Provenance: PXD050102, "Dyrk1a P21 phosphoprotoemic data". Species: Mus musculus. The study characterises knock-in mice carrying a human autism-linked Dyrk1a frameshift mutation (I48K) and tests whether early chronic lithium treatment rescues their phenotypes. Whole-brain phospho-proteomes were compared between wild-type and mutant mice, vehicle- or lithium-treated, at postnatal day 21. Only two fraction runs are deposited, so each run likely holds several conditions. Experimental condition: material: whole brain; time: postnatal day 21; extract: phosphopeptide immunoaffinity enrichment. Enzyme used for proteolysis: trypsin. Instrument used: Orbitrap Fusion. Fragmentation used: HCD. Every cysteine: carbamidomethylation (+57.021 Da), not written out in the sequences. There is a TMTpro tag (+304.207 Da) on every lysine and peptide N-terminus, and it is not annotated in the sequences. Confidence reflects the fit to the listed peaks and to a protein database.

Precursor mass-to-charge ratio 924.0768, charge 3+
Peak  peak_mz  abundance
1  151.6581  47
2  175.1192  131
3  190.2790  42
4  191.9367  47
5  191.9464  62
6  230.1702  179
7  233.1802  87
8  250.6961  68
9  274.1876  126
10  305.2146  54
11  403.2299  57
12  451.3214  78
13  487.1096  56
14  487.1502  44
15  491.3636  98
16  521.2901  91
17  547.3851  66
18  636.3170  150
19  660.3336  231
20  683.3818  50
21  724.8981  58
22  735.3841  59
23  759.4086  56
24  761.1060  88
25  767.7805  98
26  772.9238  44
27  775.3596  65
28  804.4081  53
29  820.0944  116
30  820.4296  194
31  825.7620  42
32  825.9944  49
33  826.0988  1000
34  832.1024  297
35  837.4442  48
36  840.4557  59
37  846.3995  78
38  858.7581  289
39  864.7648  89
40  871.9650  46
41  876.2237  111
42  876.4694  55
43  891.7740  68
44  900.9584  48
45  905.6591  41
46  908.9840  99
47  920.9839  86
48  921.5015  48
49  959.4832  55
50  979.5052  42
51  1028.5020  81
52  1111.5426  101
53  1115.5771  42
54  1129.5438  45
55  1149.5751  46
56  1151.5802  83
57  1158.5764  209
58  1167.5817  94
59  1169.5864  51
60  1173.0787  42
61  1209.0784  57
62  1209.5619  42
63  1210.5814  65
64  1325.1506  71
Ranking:
1. TDDVS[+79.9663]EKT[+79.9663]S[+79.9663]LADQEEVR (prob. 98%)
Modifications: phosphorylation on S5, phosphorylation on T8 and phosphorylation on S9
Chemical formula: C93[13C]14H181N24[15N]4O50P3
Theoretical neutral mass: 2769.2045 Da
Precursor error: +1.5 ppm
Matched intensity: 20%
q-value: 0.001
From protein: Phospholipid-transporting ATPase IA (Atp8a1, P70704)
Observed mass: 2769.209 Da
Stretches of unproven order: T1-D2, S5-S9, Q13-E14
Annotated peaks:
175.12 y1
274.19 y2
305.21 tag ion
403.23 y3
521.29 b2
636.32 b3
660.33 y5
683.38 b7-H3PO4++
735.38 b4
775.36 y6
804.41 b5-H3PO4
846.40 y7
959.48 y8
1028.50 y9-H3PO4